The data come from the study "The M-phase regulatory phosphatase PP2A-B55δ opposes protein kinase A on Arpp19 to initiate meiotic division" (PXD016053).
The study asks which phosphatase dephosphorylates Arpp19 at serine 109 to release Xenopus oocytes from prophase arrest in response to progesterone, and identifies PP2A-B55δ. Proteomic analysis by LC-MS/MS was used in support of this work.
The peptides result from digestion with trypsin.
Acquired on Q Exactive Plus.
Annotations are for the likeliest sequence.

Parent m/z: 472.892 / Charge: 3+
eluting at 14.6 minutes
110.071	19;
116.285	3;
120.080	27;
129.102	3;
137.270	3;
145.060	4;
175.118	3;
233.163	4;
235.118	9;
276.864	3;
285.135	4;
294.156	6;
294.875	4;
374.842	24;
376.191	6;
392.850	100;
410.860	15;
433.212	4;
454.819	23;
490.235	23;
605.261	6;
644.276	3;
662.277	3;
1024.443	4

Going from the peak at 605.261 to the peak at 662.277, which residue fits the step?
The step is 57.016; glycine (G) has residue mass 57.021 and matches it.

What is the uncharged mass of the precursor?
1415.654 Da, where the mass equals 3 times (m/z − 1.00728).

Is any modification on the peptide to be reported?
Negative.

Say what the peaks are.
Imm-F 120.080 | y_5 490.235 | Imm-H 110.071 | y_6 605.261 | GVH internal 294.156 | y_3 376.191 | y_4 433.212 | y_10 1024.443 | y_7 662.277 | y_1 175.118 | y_7-18 644.276 | a_2 129.102

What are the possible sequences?
VGVHFQSGDGGSNR
Confidence in the match: 0.99